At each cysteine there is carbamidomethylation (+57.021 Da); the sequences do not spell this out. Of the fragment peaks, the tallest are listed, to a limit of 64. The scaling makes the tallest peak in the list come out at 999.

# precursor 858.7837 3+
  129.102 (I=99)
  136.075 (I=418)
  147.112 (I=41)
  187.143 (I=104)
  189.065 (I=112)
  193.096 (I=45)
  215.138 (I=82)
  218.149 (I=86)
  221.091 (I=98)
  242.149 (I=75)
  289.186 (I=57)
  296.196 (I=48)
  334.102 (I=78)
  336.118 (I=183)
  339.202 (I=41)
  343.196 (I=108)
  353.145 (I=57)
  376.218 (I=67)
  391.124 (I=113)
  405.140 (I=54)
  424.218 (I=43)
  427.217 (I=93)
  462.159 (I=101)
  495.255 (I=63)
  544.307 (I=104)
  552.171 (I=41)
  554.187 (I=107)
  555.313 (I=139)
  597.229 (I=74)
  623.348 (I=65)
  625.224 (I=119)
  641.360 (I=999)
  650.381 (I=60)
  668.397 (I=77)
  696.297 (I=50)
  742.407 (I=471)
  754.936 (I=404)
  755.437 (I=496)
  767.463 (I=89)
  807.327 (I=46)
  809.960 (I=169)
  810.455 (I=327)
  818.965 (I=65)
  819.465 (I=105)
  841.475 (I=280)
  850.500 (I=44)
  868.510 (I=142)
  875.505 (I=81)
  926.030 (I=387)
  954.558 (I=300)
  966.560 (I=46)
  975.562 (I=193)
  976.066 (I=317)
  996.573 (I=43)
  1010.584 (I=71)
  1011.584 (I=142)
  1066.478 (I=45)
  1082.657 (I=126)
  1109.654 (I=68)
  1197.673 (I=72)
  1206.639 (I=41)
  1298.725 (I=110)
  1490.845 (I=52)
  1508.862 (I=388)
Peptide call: YGDW(+31.99)AVTIQPLTDKLVTPPASAAK (prob. 90%)
Formula: C117H184N28O37 | Calculated mass: 2573.3377 Da | Precursor error: -3.3 ppm | Explained intensity: 89% | Bonds covered: 20 of 23 | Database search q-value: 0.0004 | Measured neutral mass: 2573.329 Da | Order taken from the database: Y1-G2, P10-L11, P19-A20
Fragment matches: y7 at 641.360 | y15++ M+1 at 755.437 | y8 at 742.407 | imm(Y) at 136.075 | y15++ at 754.936 | y15 at 1508.862 | y18++ at 926.030 | y16-NH3++ at 810.455 | y19++ M+1 at 976.066 | y10 at 954.558 | y9 at 841.475 | y19++ at 975.562 | b3 at 336.118 | y16-H2O++ at 809.960 | int(PLTDK) at 555.313 | y11 at 1082.657 | b5 at 625.224 | int(GDW(+31.99)) at 391.124 | y13 at 1298.725 | int(TIQ) at 343.196 | b4 at 554.187 | y16++ M+1 at 819.465 | y6 at 544.307 | int(TI-CO) at 187.143 | int(GDW(+31.99)A) at 462.159 | y1-H2O at 129.102 | b2 at 221.091 | int(PLTD) at 427.217 | y2 at 218.149 | int(TI) at 215.138 | y17++ at 875.505 | int(DW(+31.99)) at 334.102 | int(PLTDKL) at 668.397 | int(IQ) at 242.149 | a5 at 597.229 | y12 at 1197.673 | y4 at 376.218 | y16++ at 818.965 | y7-H2O at 623.348 | int(PPASAA) at 495.255 | y3 at 289.186 | int(DW(+31.99)A) at 405.140 | y15-H2O at 1490.845 | b7-H2O at 807.327 | y19-H2O++ at 966.560 | a2 at 193.096 | b9 at 1066.478 | int(PPASA) at 424.218 | int(IQP) at 339.202 | y1 at 147.112

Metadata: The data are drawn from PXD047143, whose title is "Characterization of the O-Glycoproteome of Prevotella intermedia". The sample was sourced from Prevotella intermedia ATCC 25611 = DSM 20706. Recorded for this sample: strain: ATCC 25611. Peptides were generated by digestion with trypsin. The mass spectrometer used for acquisition was Orbitrap Fusion Lumos.